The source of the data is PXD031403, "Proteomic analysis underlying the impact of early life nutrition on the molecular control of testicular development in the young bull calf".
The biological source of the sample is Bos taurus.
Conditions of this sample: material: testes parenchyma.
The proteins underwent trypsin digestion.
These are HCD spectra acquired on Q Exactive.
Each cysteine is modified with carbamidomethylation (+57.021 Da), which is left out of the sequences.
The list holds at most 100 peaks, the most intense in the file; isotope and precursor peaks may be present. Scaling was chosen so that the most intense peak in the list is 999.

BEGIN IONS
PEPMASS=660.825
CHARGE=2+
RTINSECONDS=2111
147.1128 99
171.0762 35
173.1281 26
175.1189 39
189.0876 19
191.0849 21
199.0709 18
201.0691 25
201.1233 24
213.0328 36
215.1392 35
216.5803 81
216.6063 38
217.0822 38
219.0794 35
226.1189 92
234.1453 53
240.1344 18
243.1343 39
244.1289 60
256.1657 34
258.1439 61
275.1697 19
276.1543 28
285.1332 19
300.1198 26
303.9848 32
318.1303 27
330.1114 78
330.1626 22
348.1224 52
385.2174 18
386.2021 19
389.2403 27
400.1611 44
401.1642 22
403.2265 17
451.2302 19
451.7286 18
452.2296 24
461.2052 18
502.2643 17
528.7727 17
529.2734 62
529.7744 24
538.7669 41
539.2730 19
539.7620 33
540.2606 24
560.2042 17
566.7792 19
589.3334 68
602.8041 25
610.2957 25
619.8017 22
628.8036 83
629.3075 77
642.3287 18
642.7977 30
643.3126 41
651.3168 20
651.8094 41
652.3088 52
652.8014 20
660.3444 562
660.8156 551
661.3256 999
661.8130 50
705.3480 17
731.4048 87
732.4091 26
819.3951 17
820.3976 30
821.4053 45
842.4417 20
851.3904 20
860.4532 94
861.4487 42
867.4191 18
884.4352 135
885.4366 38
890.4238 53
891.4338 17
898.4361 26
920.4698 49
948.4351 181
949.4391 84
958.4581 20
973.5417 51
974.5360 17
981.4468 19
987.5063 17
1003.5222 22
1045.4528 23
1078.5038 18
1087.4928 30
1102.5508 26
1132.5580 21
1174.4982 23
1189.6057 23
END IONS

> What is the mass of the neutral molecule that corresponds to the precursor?
1319.635 Da, i.e. (m/z − 1.00728) × 2.

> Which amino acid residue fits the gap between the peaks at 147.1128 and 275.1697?
A residue mass of 128.0586, that of glutamine (Q), matches the observed gap of 128.0569.

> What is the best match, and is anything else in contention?
MSELEAASVQQK
Certainty: 99%

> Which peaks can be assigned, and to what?
147.1128	y1
275.1697	y2
403.2265	y3
589.3334	y5
731.4048	y7
860.4532	y8
973.5417	y9
1189.6057	y11
219.0794	b2
348.1224	b3
461.2052	b4
258.1439	y2-NH3
385.2174	y3-H2O
386.2021	y3-NH3
842.4417	y8-H2O
201.0691	b2-H2O
330.1114	b3-H2O
191.0849	a2
652.3088	parent-NH3^2
732.4091	y7 iso1